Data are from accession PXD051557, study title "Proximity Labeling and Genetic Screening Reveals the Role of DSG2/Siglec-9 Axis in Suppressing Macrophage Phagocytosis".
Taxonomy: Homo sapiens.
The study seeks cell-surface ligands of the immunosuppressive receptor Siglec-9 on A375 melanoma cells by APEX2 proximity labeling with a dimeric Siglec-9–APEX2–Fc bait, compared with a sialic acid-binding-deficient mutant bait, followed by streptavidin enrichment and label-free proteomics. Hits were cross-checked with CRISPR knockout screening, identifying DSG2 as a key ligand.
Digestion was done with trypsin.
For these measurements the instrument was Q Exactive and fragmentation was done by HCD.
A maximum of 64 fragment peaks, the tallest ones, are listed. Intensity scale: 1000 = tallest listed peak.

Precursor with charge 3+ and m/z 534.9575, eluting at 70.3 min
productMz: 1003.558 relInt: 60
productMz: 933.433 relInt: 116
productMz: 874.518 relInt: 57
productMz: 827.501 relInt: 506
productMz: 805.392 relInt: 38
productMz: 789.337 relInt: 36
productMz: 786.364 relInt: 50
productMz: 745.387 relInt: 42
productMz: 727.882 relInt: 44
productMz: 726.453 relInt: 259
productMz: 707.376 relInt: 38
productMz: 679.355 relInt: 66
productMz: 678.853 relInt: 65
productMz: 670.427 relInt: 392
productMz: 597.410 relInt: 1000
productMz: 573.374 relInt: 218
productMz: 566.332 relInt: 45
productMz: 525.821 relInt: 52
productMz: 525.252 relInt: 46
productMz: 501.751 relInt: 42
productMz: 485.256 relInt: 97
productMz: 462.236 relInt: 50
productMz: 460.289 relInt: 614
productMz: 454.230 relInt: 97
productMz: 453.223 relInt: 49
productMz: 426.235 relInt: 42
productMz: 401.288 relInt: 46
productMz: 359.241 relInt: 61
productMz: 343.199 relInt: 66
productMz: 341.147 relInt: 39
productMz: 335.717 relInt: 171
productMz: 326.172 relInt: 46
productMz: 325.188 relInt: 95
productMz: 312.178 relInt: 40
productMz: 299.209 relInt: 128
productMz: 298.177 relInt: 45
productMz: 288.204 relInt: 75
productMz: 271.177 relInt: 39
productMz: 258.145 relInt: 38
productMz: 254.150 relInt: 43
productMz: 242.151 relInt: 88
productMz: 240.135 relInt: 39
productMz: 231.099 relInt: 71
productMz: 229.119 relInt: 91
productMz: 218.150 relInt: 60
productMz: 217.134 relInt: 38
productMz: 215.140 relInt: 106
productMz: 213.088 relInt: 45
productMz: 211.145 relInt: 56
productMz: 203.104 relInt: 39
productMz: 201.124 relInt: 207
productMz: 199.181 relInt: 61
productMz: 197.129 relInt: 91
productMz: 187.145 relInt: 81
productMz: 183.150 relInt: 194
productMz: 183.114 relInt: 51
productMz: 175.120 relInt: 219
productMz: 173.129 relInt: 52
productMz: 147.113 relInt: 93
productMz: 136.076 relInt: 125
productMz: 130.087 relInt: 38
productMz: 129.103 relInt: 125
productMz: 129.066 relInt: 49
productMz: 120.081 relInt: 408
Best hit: LDNEKEGFPITAIR
Probability: 99%
Elemental formula: C71H115N19O23 | Calculated mass: 1601.8413 Da | Residues whose order the peaks leave open: N3-E4
Matched peaks:
mz,ion
175.12,y1
288.20,y2
359.24,y3
460.29,y4
573.37,y5
670.43,y6
335.72,y6^2
874.52,y8
1003.56,y9
566.33,y10^2
745.39,y13^2
229.12,b2
786.36,b7
933.43,b8
271.18,y2-NH3
679.36,y12-NH3^2
201.12,a2
462.24,int KEGF
120.08,imm. F